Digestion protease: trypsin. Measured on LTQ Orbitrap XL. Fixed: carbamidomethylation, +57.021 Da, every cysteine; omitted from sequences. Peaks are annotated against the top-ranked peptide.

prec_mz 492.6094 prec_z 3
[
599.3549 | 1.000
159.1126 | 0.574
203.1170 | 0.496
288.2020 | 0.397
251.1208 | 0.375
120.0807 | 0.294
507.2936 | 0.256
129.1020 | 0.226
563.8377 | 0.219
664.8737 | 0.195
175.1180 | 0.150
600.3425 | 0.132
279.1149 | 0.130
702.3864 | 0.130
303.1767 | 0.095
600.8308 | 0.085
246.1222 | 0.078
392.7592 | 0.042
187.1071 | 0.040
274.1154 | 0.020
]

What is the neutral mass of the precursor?
Take the m/z, subtract 1.00728, multiply what remains by 3, and you get 1474.806 Da.

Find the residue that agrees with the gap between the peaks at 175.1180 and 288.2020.
The interval measures 113.0840 and matches leucine or isoleucine (L/I), residue mass 113.0841.

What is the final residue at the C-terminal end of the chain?
Arginine (R)

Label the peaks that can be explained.
  175.1180 y1 +R
  288.2020 y2 +I
  392.7592 y6^2
  507.2936 y9^2 +GGD
  563.8377 y10^2 +L
  599.3549 y11^2 +A
  664.8737 y12^2 +M
  279.1149 b2 +FM
  251.1208 a2
  120.0807 immonium F

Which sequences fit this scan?
FMALGGDRVQIIR
Probability: 99%
Not ruled out: none in contention

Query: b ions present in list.
b2.

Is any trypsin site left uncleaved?
The chain stayed uncut after R8, which makes 1.